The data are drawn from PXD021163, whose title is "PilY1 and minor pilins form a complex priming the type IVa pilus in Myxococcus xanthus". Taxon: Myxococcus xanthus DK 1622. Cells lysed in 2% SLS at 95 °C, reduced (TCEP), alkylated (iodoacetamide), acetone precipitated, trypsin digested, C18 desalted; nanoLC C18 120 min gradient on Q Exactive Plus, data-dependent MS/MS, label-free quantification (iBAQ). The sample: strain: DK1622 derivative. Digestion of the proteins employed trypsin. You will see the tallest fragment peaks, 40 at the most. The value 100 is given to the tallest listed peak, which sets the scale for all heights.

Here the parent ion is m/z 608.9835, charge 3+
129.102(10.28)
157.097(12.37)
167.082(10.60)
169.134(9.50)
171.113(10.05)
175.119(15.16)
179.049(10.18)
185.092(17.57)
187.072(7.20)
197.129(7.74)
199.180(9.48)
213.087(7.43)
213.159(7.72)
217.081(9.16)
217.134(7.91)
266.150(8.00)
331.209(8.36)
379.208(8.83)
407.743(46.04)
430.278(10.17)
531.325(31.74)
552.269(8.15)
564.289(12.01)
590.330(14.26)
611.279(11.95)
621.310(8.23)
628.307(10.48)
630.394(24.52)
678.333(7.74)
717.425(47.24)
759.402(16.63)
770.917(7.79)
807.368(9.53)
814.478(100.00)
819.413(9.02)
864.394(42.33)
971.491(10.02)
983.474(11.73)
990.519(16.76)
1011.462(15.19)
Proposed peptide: VAAHNAGGEGFPSVTVGVR (0.99)
Modified residues: none; Explained intensity: 73%; Backbone bonds with an ion: 14 of 18; Organism: Myxococcus xanthus; Precursor neutral mass: 1823.929 Da; Residues the ladder does not order: V1-A2, A3-H4, N5-A6, G17-V18
Fragment annotation:
175.12 y1
331.21 y3
430.28 y4
531.33 y5
630.39 y6
717.43 y7
814.48 y8
407.74 y8^2
171.11 b2
379.21 b4
564.29 b6
621.31 b7
678.33 b8
807.37 b9
864.39 b10
1011.46 b11
819.41 y17-17^2
983.47 a11
129.10 internal VG-28
157.10 internal VG
167.08 internal PS-18
185.09 internal PS
187.07 internal GE